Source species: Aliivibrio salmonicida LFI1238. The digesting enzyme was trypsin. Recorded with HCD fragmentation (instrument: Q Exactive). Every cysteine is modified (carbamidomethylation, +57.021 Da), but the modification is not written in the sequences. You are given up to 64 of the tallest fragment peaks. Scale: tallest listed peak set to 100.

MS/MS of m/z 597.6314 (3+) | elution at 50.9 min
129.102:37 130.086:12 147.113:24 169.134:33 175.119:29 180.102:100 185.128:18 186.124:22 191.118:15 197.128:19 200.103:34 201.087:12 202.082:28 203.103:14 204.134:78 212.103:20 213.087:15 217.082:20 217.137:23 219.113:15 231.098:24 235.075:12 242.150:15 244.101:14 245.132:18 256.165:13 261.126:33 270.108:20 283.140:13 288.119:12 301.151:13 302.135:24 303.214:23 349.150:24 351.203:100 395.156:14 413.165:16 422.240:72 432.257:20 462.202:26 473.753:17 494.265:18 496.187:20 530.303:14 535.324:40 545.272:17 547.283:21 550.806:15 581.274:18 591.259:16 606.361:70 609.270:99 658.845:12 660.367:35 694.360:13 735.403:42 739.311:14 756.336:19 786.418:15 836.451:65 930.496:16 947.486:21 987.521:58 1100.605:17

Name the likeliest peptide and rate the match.
1. LM[+15.9949]SNFFAQTEALAFGK (99%)

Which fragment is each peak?
129.10 -> y1-H2O; 130.09 -> y1-NH3; 147.11 -> y1; 185.13 -> internal AL; 186.12 -> y2-H2O; 191.12 -> internal FA-CO; 197.13 -> b2-CH4SO; 200.10 -> internal AQ; 201.09 -> internal EA; 202.08 -> internal SN; 203.10 -> internal TE-CO; 204.13 -> y2; 213.09 -> internal TE-H2O; 219.11 -> internal FA; 231.10 -> internal TE; 235.08 -> internal M[+15.9949]S; 256.17 -> internal ALA; 261.13 -> b2; 283.14 -> internal AQT-H2O; 301.15 -> internal AQT; 302.14 -> internal TEA; 349.15 -> internal SNF; 351.20 -> y3; 422.24 -> y4; 462.20 -> b4; 473.75 -> y9-H2O²⁺; 496.19 -> internal M[+15.9949]SNF; 535.32 -> y5; 545.27 -> b5-CH4SO; 581.27 -> a5; 591.26 -> b5-H2O; 606.36 -> y6; 609.27 -> b5; 735.40 -> y7; 739.31 -> b6-NH3; 756.34 -> b6; 836.45 -> y8; 947.49 -> y9-NH3

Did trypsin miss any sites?
None present.